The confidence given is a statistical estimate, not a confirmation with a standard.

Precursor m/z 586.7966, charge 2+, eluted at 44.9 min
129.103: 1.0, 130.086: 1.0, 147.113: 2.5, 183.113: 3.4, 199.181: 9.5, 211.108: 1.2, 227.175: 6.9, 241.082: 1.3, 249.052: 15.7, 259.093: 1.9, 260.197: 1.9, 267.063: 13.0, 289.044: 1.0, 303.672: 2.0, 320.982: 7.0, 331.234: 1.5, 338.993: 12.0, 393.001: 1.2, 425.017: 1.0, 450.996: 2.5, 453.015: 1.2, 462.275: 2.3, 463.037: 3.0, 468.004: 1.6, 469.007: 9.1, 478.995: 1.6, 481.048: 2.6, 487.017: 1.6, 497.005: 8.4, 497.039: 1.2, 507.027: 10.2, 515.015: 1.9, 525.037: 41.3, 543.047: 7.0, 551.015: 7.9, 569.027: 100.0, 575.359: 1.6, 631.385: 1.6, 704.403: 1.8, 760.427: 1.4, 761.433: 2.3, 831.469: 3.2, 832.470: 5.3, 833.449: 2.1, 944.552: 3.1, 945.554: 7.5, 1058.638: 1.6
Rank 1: [Gln->pyro-Glu]-QVEEEIMALK (prob. 0.90)
Modifications: cyclisation to pyroglutamate on the N-terminus; Precursor error: -0.7 ppm; Share of listed intensity explained: 6%; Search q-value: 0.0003; Protein: Plectin (Plec, Q9QXS1); Protein positions: 2067-2076; Organism: Mus musculus; Measured neutral mass: 1171.579 Da
Peak labels:
129.103  y1-H2O
130.086  y1-NH3
147.113  y1
183.113  a2
211.108  b2
260.197  y2
331.234  y3
462.275  y4
575.359  y5
704.403  y6
833.449  y7

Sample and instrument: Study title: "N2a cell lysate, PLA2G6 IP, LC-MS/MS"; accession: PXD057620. The sample under study is from Mus musculus. Sample conditions: strain: N2a; material: cell lysate; treatment: PLA2G6 antibody pull-down; medium: DMEM with 10% fetal bovine serum; extract: co-immunoprecipitation, in-gel trypsin digest. Proteolytic enzyme: trypsin. MS instrument: Q Exactive | fragmentation: HCD.